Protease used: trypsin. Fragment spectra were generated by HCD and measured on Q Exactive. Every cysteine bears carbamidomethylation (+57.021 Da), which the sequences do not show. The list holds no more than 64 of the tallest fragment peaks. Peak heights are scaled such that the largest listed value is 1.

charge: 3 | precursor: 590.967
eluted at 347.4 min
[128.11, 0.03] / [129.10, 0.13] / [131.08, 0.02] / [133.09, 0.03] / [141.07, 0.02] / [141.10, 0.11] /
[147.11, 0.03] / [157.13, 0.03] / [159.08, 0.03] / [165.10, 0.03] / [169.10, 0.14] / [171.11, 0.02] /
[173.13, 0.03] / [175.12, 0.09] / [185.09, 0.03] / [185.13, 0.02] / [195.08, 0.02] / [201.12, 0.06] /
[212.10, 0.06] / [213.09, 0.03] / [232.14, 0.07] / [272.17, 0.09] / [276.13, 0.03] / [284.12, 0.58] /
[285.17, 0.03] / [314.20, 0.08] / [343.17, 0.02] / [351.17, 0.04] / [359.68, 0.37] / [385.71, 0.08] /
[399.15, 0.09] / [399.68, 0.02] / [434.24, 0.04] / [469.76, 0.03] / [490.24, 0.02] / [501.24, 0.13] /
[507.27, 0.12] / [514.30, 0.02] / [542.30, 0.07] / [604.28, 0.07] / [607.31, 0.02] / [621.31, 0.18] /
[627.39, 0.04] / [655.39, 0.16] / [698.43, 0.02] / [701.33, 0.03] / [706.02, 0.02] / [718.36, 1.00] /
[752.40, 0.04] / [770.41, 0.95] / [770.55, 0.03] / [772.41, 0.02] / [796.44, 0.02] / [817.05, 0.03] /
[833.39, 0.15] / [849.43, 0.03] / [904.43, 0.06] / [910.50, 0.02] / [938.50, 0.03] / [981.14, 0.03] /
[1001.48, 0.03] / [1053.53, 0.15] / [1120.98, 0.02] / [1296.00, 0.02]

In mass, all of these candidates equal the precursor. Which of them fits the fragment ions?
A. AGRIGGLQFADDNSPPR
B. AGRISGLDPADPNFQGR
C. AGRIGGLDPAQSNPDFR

The answer is B, AGRISGLDPADPNFQGR. Matched ions (b and y): 4 for A, 19 for B and 2 for C.

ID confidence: very high
Annotated peaks: 718.36 (y6), 770.41 (b8), 284.12 (int DPA), 359.68 (y6^2), 621.31 (y5), 655.39 (b7), 1053.53 (b11), 833.39 (y7), 169.10 (int PA), 501.24 (y9^2), 507.27 (y4), 141.10 (int PA-CO), 175.12 (y1), 399.15 (int DPAD), 385.71 (b8^2), 232.14 (y2), 542.30 (b6), 604.28 (y5-NH3), 201.12 (int IS), 212.10 (int PN), 904.43 (y8), 752.40 (b8-H2O), 351.17 (y6-NH3^2), 434.24 (b9^2), 627.39 (a7), 185.09 (int DP-CO), 285.17 (b3), 213.09 (int DP), 938.50 (b10), 469.76 (b10^2), 1001.48 (y9), 276.13 (int FQ), 173.13 (int IS-CO), 910.50 (a10), 171.11 (int GL), 490.24 (y4-NH3)